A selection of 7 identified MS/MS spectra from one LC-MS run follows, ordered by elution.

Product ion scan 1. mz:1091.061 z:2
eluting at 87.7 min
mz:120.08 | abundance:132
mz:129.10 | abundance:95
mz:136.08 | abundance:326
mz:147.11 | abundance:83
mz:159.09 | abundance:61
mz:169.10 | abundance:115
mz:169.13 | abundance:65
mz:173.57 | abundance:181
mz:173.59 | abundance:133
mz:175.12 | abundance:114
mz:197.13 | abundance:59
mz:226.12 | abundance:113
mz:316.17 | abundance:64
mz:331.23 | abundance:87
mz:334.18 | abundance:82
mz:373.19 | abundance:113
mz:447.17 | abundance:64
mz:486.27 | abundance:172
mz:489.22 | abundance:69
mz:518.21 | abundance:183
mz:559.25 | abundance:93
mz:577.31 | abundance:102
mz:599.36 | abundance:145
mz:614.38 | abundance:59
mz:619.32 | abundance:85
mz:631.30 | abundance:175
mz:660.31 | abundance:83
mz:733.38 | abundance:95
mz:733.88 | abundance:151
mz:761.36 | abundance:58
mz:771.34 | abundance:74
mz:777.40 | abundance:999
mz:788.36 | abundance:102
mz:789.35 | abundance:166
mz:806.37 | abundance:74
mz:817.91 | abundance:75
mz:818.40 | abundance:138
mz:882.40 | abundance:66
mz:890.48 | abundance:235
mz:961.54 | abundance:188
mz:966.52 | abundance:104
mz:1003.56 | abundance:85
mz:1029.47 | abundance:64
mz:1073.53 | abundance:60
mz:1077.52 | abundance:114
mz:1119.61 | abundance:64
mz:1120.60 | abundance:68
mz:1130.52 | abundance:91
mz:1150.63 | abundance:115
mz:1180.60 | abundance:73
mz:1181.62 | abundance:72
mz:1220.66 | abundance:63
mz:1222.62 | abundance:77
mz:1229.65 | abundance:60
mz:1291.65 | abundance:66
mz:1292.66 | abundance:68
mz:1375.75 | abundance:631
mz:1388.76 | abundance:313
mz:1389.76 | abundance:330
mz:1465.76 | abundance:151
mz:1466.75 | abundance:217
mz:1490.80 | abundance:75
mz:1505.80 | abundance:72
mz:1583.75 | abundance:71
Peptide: LGYAGNTEPQFIIPSC(+45.99)IAIK (strong, 90%)
Monoisotopic mass: 2180.1010 Da
Backbone bonds with an ion: 8 of 19
Fragment assignments: Imm-F = 120.08; y1-H2O = 129.10; Imm-Y = 136.08; y1 = 147.11; b3-H2O = 316.17; y3 = 331.23; b3 = 334.18; internal PQF = 373.19; internal IPSC(+45.99) = 447.17; internal PQFI = 486.27; internal PSC(+45.99)IA = 518.21; b6-NH3 = 559.25; internal PQFII = 599.36; internal PSC(+45.99)IAI = 631.30; b7-NH3 = 660.31; y7 = 777.40; b8-H2O = 788.36; b8-NH3 = 789.35; b8 = 806.37; y8 = 890.48; y9 = 1003.56; y10 = 1150.63; b12 = 1291.65; b12 M+1 = 1292.66; y12 = 1375.75

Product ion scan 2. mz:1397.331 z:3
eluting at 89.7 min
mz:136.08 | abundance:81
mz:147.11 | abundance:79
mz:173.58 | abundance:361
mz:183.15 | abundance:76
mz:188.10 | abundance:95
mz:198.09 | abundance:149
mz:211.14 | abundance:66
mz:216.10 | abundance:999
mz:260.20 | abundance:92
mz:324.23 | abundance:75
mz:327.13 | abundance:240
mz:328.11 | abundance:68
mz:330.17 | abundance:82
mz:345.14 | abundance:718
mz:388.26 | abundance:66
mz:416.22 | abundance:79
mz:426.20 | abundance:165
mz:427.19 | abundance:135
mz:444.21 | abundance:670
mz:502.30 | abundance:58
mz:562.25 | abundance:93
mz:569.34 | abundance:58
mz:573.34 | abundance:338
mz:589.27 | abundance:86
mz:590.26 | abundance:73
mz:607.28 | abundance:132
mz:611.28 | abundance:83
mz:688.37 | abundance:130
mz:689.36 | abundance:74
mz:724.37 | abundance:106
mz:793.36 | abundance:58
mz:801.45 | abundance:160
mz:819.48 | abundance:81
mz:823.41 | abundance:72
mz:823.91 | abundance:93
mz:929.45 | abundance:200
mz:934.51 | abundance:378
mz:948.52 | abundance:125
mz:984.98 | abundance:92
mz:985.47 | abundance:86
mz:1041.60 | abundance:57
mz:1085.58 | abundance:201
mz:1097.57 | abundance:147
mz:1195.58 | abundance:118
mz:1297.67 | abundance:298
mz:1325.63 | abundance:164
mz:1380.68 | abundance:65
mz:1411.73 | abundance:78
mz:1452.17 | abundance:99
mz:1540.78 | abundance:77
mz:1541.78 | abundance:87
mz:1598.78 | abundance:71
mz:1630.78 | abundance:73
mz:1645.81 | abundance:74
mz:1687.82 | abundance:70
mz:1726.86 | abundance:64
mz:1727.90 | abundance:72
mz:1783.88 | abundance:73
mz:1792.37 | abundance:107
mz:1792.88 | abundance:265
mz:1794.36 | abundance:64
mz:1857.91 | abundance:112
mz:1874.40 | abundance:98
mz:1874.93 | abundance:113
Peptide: NTEVYPILSSALHDPQYFEQPDSFNPDHFLDANGALK (very strong, 99%)
Monoisotopic mass: 4188.9705 Da
Backbone bonds with an ion: 19 of 36
Fragment assignments: Imm-Y = 136.08; y1 = 147.11; internal PI-CO = 183.15; a2 = 188.10; b2-H2O = 198.09; internal PI = 211.14; b2 = 216.10; y2 = 260.20; internal PIL = 324.23; b3-H2O = 327.13; b3-NH3 = 328.11; internal TEV = 330.17; b3 = 345.14; y4 = 388.26; a4 = 416.22; b4-H2O = 426.20; b4-NH3 = 427.19; b4 = 444.21; y5 = 502.30; internal PILSSA = 569.34; y6 = 573.34; b5-H2O = 589.27; b5-NH3 = 590.26; b5 = 607.28; y7 = 688.37; internal PQYFEQ = 793.36; y8 = 801.45; y15++ = 823.41; y15++ M+1 = 823.91; y17++ = 929.45; y9 = 948.52; y18-NH3++ = 984.98; y10 = 1085.58; y12 = 1297.67; y23++ = 1325.63; y13 = 1411.73; b14 = 1540.78; b14 M+1 = 1541.78; y29++ = 1630.78; y15 = 1645.81; y32-NH3++ = 1783.88; y32++ = 1792.37; y32++ M+1 = 1792.88; y17 = 1857.91

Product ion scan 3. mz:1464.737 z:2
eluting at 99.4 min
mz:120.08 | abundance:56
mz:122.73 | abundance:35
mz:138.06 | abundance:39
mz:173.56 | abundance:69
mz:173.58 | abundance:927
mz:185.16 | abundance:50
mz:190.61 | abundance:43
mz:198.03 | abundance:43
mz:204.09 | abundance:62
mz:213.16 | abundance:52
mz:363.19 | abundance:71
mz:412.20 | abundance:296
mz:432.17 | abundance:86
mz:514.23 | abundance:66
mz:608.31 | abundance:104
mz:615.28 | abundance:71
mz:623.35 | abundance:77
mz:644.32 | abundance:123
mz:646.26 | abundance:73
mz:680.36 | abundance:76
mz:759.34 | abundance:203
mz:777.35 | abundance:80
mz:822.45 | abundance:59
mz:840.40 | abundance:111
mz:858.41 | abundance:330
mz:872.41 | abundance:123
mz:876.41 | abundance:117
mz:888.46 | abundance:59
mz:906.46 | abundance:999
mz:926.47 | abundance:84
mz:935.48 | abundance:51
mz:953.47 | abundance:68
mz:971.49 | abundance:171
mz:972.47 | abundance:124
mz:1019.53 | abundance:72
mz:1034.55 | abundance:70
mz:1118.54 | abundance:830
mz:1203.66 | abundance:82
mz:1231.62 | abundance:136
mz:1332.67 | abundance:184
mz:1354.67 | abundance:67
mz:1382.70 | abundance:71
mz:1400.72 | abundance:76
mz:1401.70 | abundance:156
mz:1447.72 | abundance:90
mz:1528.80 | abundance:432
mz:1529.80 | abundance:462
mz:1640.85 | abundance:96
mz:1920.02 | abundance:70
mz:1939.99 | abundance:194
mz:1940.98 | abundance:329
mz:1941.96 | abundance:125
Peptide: LVGSTADMTLPWQPVTLPDPEGFLTDK (strong, 90%)
Monoisotopic mass: 2927.4627 Da
Backbone bonds with an ion: 12 of 26
Fragment assignments: Imm-F = 120.08; a2 = 185.16; b2 = 213.16; y3 = 363.19; internal PWQ = 412.20; y5 = 623.35; b7 = 644.32; y6 = 680.36; b9-H2O = 858.41; b9 = 876.41; y8-H2O = 888.46; y8 = 906.46; b10-H2O = 971.49; y10 = 1118.54; y11 = 1231.62; y12 = 1332.67; b13-H2O = 1382.70; y14 = 1528.80; y14 M+1 = 1529.80; y17 = 1939.99; y17 M+1 = 1940.98

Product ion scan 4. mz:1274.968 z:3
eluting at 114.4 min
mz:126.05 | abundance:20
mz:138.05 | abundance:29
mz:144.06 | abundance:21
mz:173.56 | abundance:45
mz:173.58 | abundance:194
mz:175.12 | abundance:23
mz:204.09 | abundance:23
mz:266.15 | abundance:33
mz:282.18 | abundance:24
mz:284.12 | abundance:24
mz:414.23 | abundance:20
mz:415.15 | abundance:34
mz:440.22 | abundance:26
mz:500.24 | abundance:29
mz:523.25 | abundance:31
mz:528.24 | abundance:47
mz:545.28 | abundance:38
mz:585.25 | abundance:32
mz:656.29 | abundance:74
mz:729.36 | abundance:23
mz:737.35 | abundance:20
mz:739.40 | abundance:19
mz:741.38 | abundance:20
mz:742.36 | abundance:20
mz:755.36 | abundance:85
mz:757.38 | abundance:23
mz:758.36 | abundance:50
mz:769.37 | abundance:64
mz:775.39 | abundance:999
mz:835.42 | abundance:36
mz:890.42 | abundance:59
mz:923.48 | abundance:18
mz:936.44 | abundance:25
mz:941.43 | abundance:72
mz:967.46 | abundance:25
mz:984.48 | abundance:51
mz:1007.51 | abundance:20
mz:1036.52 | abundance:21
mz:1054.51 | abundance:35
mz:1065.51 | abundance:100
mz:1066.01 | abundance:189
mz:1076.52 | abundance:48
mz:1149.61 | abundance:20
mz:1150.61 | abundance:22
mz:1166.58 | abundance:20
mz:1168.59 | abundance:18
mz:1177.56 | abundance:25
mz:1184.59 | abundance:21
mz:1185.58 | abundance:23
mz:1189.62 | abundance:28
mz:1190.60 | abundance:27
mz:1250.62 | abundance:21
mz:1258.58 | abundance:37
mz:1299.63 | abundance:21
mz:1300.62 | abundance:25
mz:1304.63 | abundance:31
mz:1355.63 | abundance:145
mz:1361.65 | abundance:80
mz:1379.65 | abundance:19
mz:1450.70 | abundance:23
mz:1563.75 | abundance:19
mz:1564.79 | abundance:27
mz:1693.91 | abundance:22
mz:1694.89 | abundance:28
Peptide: SLVNMPADGVTVDPALLPPAC(+45.99)LGALGDLSVDPPMQFR (strong, 90%)
Monoisotopic mass: 3821.8864 Da
Backbone bonds with an ion: 13 of 36
Fragment assignments: y1 = 175.12; internal PPA = 266.15; b3-H2O = 282.18; internal PAD = 284.12; b4 = 414.23; internal PPAC(+45.99) = 415.15; internal PADGV = 440.22; b5 = 545.28; internal PPAC(+45.99)LG = 585.25; y13-NH3++ = 729.36; y6-NH3 = 758.36; y6 = 775.39; y7 = 890.42; b10-NH3 = 967.46; b10 = 984.48; y20++ = 1065.51; y20++ M+1 = 1066.01; y9 = 1076.52; b12-H2O = 1166.58; b12 = 1184.59; y10 = 1189.62; b13 = 1299.63; b13 M+1 = 1300.62; y11 = 1304.63; y12 = 1361.65; b14-NH3 = 1379.65; b15-NH3 = 1450.70; b16-NH3 = 1563.75; b17 = 1693.91

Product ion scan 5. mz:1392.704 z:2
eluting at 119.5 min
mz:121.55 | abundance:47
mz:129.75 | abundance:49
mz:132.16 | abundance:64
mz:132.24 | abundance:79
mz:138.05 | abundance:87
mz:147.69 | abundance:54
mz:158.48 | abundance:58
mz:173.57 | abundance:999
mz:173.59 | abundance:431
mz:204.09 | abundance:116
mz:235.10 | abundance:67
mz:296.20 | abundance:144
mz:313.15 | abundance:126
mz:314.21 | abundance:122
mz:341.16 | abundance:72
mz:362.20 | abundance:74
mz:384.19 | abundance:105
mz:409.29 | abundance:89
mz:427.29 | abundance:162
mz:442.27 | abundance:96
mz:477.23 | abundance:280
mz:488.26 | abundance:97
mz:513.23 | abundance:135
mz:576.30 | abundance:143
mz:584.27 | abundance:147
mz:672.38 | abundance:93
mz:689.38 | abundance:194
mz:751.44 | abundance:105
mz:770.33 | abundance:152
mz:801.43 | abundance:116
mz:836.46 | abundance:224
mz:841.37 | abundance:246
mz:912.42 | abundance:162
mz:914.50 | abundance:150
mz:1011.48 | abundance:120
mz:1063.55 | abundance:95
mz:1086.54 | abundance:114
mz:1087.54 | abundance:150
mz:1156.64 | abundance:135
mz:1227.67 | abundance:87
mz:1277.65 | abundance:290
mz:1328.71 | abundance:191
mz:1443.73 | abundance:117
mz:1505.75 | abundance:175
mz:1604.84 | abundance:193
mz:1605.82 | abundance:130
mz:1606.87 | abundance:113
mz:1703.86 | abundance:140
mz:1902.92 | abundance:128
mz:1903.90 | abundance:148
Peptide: LSILLDQVAEMQDELSYFLVDSAGK (strong, 90%)
Monoisotopic mass: 2783.3939 Da
Backbone bonds with an ion: 9 of 24
Fragment assignments: b3-H2O = 296.20; b3 = 314.21; y4 = 362.20; b4-H2O = 409.29; b4 = 427.29; y5 = 477.23; y6 = 576.30; y7 = 689.38; y8 = 836.46; y10 = 1086.54; y10 M+1 = 1087.54; y13 = 1443.73

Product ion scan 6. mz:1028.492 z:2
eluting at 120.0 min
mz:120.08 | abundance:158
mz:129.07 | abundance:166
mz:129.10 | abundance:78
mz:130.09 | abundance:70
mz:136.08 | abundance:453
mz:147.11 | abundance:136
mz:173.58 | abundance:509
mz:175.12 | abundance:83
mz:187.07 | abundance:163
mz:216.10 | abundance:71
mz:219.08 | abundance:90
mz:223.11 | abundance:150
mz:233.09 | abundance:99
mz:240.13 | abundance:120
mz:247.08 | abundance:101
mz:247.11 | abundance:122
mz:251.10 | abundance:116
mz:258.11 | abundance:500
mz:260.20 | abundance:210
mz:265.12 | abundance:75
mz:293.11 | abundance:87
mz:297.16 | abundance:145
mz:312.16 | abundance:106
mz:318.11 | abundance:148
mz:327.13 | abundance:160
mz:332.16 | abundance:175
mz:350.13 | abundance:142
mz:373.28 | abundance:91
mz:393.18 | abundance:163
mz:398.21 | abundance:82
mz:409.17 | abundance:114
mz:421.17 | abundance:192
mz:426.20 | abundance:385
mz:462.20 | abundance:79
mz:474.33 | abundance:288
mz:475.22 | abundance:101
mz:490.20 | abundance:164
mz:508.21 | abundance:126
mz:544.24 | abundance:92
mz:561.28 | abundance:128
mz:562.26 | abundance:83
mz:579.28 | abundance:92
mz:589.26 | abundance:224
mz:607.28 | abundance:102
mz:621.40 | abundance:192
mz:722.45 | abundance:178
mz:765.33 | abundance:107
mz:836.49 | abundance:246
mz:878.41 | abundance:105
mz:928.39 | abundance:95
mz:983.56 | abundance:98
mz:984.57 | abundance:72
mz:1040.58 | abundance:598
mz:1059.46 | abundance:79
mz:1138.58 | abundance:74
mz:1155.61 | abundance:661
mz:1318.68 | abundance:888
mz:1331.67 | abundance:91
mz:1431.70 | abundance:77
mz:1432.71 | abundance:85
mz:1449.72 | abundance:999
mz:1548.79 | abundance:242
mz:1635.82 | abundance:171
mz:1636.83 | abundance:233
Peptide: AGEYSVMYDGFNTFTILK (very strong, 99%)
Monoisotopic mass: 2054.9659 Da
Backbone bonds with an ion: 16 of 17
Fragment assignments: Imm-F = 120.08; b2 = 129.07; y1-H2O = 129.10; y1-NH3 = 130.09; Imm-Y = 136.08; y1 = 147.11; internal GE = 187.07; internal NT = 216.10; internal YS-CO = 223.11; internal YS-H2O = 233.09; internal YS = 251.10; b3 = 258.11; y2 = 260.20; internal EY-CO = 265.12; internal EY = 293.11; internal GEY = 350.13; y3 = 373.28; a4 = 393.18; b4 = 421.17; y4 = 474.33; b5-H2O = 490.20; b5 = 508.21; a6 = 579.28; b6-H2O = 589.26; b6 = 607.28; y5 = 621.40; y6 = 722.45; y7 = 836.49; y8 = 983.56; y9 = 1040.58; y10-NH3 = 1138.58; y10 = 1155.61; y11 = 1318.68; y12-H2O = 1431.70; y12-NH3 = 1432.71; y12 = 1449.72; y13 = 1548.79; y14 = 1635.82; y14 M+1 = 1636.83

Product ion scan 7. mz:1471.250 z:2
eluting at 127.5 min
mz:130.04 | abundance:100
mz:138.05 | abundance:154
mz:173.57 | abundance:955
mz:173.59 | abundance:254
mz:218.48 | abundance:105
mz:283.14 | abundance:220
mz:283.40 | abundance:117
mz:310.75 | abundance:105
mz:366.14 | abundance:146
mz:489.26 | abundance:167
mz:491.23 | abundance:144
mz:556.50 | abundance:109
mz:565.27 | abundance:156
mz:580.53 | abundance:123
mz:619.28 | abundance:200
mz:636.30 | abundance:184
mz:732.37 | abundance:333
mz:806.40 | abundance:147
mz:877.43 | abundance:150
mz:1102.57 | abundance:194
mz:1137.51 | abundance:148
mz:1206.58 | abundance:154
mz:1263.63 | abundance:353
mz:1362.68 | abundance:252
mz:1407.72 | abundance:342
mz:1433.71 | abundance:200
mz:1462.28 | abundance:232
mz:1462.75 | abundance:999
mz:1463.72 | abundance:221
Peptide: QPPGQQLEEFLQLAVGTVEAGLASESSR (strong, 90%)
Monoisotopic mass: 2940.4829 Da
Backbone bonds with an ion: 8 of 27
Fragment assignments: internal PGQ = 283.14; b5-NH3 = 491.23; y5 = 565.27; b6-NH3 = 619.28; y6 = 636.30; b7-NH3 = 732.37; y8 = 806.40; y9 = 877.43; b10-NH3 = 1137.51; y12 = 1206.58; y13 = 1263.63; y14 = 1362.68; y15 = 1433.71; parent-NH3++ = 1462.75

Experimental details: The origin of the sample is Mus musculus. Lacrimal glands lysed in 8 M urea buffer, sonicated; 200 µg protein digested with trypsin/Lys-C on S-Trap; nanoLC (C18, 120 min gradient) on Orbitrap Fusion, DDA top-20 HCD, label-free quantitation. Sample conditions: material: lacrimal gland; strain: BALB/c; health: healthy control; time: 38 weeks of age; extract: urea lysate, S-Trap tryptic digest. Digestion was done with trypsin. The mass spectrometer used was Orbitrap Fusion ETD, with HCD as the fragmentation method.